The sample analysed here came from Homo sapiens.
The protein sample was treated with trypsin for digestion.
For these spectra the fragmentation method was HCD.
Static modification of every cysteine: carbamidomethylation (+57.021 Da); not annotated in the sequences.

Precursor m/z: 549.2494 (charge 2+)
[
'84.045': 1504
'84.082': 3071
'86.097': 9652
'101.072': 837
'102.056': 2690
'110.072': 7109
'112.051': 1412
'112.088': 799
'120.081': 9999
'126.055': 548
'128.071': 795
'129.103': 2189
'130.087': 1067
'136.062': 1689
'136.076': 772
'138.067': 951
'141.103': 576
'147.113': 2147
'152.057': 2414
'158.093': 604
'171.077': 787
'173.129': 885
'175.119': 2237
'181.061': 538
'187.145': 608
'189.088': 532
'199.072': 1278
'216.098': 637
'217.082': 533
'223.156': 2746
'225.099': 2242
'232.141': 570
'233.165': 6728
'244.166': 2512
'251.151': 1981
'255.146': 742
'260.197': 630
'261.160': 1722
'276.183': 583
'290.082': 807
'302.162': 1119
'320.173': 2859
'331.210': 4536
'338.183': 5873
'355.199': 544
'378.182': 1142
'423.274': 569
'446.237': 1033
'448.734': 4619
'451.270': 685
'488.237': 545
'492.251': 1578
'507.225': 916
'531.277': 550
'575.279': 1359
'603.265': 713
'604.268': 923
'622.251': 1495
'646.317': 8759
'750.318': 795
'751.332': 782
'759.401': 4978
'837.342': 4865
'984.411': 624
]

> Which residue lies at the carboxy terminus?
That is lysine (K).

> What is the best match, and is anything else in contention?
LFSQDECAK, 99%

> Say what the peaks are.
E-H2O immonium: 84.045
K-NH3 immonium: 84.082
L/I immonium: 86.097
Q immonium: 101.072
E immonium: 102.056
F immonium: 120.081
y1-H2O: 129.103
y1-NH3: 130.087
y1: 147.113
a2: 233.165
b2: 261.160
y3: 378.182
y4: 507.225
y5: 622.251
y6: 750.318
y7: 837.342
y8: 984.411